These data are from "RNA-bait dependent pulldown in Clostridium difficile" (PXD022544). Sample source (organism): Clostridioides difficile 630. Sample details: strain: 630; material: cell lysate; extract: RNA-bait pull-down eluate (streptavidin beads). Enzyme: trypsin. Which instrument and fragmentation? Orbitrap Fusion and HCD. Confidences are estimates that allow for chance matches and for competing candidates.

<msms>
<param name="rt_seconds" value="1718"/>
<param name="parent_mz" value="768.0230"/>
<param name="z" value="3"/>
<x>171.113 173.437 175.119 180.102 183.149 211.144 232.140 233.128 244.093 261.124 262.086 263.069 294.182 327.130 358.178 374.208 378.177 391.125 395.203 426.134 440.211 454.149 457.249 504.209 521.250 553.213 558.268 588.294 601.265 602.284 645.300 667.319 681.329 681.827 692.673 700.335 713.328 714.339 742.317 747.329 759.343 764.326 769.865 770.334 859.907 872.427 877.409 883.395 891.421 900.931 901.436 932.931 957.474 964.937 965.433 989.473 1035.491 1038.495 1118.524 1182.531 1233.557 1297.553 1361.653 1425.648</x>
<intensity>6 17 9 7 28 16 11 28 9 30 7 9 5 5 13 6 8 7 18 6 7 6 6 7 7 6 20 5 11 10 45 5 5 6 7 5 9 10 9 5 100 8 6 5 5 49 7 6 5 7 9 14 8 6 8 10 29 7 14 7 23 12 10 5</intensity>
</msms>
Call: YPLM(ox)NEIKDM(ox)YLNSYYGR, probability 99%
Mods: oxidation on M4 and oxidation on M10; Formula: C103H152N24O32S2; Precursor error: +1.1 ppm; Explained intensity: 78%; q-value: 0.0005; Protein: Aldehyde-alcohol dehydrogenase (adhE1, Q184F6); Order not fixed by the main ion series: Y1-P2, N5-E6
Fragment ions: y1 (175.119); internal PL-CO (183.149); internal PL (211.144); y2 (232.140); a2 (233.128); internal NE (244.093); b2 (261.124); internal M(ox)N (262.086); internal DM(ox) (263.069); internal PLM(ox) (358.178); b3 (374.208); y3-NH3 (378.177); y3 (395.203); internal DM(ox)Y (426.134); b4-CH4SO (457.249); internal LM(ox)NE (504.209); y4 (558.268); internal PLM(ox)NE (601.265); y5 (645.300); y11-CH4SO++ (681.329); y11-CH4SO++ isotope (681.827); b6-CH4SO (700.335); y11++ (713.328); y6-NH3 (742.317); y6 (759.343); b6 (764.326); y12++ (769.865); y7 (872.427); b7 (877.409); y14++ (891.421); y15-CH4SO++ (932.931); y15++ (964.937); y15++ isotope (965.433); y8 (1035.491); y9-CH4SO (1118.524); y9 (1182.531); y10-CH4SO (1233.557); y10 (1297.553); y11-CH4SO (1361.653); y11 (1425.648)